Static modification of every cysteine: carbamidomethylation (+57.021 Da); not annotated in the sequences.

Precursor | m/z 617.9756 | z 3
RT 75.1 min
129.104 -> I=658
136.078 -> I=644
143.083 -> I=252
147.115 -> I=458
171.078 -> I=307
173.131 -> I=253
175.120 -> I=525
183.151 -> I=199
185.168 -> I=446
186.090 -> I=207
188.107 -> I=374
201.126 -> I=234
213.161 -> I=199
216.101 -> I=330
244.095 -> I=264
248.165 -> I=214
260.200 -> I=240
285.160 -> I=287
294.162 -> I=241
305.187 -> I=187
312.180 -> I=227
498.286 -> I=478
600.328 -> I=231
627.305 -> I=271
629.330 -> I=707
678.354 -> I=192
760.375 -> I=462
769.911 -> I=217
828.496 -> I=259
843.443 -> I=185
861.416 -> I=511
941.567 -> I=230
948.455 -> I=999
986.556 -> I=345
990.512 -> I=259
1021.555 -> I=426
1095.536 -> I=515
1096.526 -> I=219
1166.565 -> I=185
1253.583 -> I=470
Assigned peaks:
* 175.120 = y1
* 312.180 = y2
* 498.286 = y4
* 629.330 = y5
* 760.375 = y6
* 861.416 = y7
* 948.455 = y8
* 1095.536 = y9
* 1166.565 = y10
* 1253.583 = y11
* 627.305 = y11++
* 216.101 = b2
* 188.107 = a2
* 285.160 = internal QGV
Suggested sequence: NTQGVVSAFSTMMSVHR, 99%
Modified residues: none; Formula: C77H126N24O25S2; Theoretical neutral mass: 1850.8767 Da; Precursor mass error: +15.2 ppm; Bond coverage: 11 of 16; Protein match: ATP synthase peripheral stalk subunit OSCP, mitochondrial (ATP5PO, P48047); Location: 120-136; Protein's organism: Homo sapiens; Measured neutral mass: 1850.905 Da; Cleavage: one end was not made by the enzyme

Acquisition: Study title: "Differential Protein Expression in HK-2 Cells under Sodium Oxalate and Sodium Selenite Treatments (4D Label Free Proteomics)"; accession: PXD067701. Sample from Homo sapiens. Sample details: strain: HK-2; material: cells; treatment: sodium oxalate. Cleavage enzyme: trypsin. Fragmentation: HCD; instrument: Q Exactive.